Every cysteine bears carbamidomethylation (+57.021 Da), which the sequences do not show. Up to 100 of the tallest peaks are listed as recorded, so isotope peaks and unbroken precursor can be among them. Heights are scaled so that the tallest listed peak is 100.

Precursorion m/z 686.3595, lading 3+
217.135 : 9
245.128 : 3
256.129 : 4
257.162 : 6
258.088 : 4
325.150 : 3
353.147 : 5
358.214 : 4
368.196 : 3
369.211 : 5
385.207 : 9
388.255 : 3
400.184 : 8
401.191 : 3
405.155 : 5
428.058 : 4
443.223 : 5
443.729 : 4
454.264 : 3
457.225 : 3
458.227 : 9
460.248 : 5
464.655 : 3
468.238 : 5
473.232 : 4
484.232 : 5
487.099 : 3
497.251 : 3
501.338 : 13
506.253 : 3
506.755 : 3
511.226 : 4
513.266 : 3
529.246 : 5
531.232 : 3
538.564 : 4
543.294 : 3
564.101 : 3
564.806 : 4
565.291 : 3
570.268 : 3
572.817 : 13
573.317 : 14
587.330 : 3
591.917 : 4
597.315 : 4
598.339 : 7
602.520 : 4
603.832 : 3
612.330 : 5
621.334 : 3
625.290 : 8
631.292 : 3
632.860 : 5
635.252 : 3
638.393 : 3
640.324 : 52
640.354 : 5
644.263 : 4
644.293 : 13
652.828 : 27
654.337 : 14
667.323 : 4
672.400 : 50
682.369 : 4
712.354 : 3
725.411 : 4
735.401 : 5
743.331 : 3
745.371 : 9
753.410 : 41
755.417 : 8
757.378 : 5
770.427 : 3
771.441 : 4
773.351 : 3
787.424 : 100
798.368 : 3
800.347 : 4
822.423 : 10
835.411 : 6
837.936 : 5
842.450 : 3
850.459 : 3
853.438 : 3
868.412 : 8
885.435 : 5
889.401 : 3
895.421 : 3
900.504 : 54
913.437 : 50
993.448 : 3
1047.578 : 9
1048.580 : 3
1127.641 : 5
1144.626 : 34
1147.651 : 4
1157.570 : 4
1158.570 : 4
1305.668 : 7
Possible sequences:
#1 LGVDPSALCPFLDGNILQK | secure, 99%
PTMs: only the fixed ones
Precursor error: -4.7 ppm
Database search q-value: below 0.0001
Measured neutral mass: 2056.057 Da
Residues whose order the peaks leave open: L1-D4, P5-A7, G14-N15, L17-K19
Explained peaks: 245.128 = int PF | 256.129 = int PSA | 258.088 = int CP | 369.211 = int PSAL | 385.207 = b4 | 388.255 = y3 | 405.155 = int CPF | 501.338 = y4 | 572.817 = y10(2+) | 573.317 = y10(2+)+i | 612.330 = a7 | 640.324 = b7 | 652.828 = y11(2+) | 672.400 = y6 | 725.411 = a8 | 735.401 = b8-H2O | 753.410 = b8 | 787.424 = y7 | 885.435 = y16-H2O(2+) | 895.421 = b9-H2O | 900.504 = y8 | 913.437 = b9 | 1047.578 = y9 | 1048.580 = y9+i | 1144.626 = y10 | 1157.570 = b11 | 1158.570 = b11+i

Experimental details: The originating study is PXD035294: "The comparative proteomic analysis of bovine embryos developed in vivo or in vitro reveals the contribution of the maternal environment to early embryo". The sample was sourced from Bos taurus. enzyme=trypsin. Spectra were acquired on timsTOF.